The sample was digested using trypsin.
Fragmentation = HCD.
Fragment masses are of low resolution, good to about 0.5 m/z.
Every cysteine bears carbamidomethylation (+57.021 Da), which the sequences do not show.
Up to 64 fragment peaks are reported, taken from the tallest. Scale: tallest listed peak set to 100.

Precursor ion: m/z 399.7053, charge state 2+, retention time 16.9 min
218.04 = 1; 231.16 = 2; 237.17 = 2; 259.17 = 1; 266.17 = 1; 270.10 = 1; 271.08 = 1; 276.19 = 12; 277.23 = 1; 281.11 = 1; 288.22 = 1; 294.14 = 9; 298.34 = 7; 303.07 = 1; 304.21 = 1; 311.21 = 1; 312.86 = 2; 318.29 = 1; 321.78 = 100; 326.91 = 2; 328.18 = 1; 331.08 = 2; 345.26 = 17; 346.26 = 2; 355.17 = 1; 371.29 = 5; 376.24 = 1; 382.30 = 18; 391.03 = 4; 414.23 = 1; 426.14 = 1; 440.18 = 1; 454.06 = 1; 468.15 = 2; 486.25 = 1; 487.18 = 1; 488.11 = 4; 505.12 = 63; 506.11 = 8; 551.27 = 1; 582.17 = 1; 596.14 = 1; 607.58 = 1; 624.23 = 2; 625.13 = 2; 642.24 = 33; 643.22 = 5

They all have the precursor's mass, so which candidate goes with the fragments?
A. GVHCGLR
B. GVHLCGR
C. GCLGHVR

A. The counts of b and y ions that match are 10 for A, 7 for B and 6 for C.

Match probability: 99%
Peak labels:
345.26 y3
505.12 y4
642.24 y5
321.78 y5^2
371.29 y6^2
294.14 b3
488.11 y4-17
625.13 y5-17
276.19 b3-18
506.11 y4 iso1
643.22 y5 iso1